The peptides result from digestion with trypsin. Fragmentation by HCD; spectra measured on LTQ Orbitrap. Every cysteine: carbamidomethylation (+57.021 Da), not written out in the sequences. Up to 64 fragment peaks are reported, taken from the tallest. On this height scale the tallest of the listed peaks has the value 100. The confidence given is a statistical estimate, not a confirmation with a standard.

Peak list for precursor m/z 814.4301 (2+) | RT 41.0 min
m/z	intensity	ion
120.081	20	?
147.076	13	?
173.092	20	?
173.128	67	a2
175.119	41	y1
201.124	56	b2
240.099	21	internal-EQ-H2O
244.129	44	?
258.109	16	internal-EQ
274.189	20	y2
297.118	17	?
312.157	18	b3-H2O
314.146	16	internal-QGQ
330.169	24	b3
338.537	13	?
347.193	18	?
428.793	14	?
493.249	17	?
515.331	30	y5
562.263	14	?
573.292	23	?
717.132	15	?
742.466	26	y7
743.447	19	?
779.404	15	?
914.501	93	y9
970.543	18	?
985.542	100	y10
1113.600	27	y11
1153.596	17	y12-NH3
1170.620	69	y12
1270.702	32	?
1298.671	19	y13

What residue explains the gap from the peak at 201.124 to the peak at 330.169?
The residue matching the gap of 129.045 is glutamate (E), residue mass 129.043.

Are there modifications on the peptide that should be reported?
Nope.

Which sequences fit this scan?
1. SLEQGQAGDNLGALVR, very strong

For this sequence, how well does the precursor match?
m/z (calc) = 814.4236; error = +8.0 ppm.